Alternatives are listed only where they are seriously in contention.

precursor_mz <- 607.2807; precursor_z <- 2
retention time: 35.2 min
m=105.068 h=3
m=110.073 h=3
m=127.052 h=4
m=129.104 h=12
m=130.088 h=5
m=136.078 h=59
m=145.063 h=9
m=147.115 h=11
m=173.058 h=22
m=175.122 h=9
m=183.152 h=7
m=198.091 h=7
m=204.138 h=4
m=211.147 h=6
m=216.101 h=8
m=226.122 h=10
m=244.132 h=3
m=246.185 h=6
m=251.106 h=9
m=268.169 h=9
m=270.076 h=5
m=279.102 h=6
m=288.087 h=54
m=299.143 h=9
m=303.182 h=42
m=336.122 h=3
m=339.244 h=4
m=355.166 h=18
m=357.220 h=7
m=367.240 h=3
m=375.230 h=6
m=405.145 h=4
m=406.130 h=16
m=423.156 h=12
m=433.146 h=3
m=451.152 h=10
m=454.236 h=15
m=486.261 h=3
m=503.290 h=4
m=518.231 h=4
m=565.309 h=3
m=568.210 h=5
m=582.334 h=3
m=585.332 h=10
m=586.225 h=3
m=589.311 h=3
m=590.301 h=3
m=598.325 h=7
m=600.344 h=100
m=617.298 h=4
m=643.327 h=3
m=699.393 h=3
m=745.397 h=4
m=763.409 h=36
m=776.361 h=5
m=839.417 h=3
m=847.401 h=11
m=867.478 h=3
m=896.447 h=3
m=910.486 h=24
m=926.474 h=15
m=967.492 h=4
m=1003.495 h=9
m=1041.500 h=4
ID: DGDYYPQEVK
Estimated confidence: 0.99
Mods: none
Monoisotopic mass: 1212.5299 Da
Precursor mass error: +14.0 ppm
Explained intensity: 65%
Backbone bonds with an ion: 8 of 9
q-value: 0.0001
Protein: Coproporphyrin III ferrochelatase (hemH, A0A2X0R689)
Protein positions: 191-200
Taxon: Brochothrix thermosphacta
Measured neutral mass: 1212.547 Da
Explained peaks: y1 at 147.115, y2 at 246.185, y3 at 375.230, y4 at 503.290, y5 at 600.344, y6 at 763.409, y7 at 926.474, y8 at 1041.500, b2 at 173.058, b3 at 288.087, b4 at 451.152, y1-H2O at 129.104, y1-NH3 at 130.088, y3-H2O at 357.220, y4-NH3 at 486.261, y5-H2O at 582.334, y6-H2O at 745.397, b3-H2O at 270.076, b4-H2O at 433.146, a2 at 145.063, a4 at 423.156, internal PQ at 226.122, internal DY-CO at 251.106, internal DY at 279.102, internal GDY at 336.122, internal PQE at 355.166, internal PQEV at 454.236, internal YPQE at 518.231, imm(Y) at 136.078

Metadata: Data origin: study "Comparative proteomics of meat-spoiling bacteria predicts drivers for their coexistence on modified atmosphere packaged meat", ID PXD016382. Conditions of this sample: material: bacterial cells; medium: meat simulation medium; time: exponential growth phase. The digestion used trypsin. Acquisition: HCD on Q Exactive HF-X.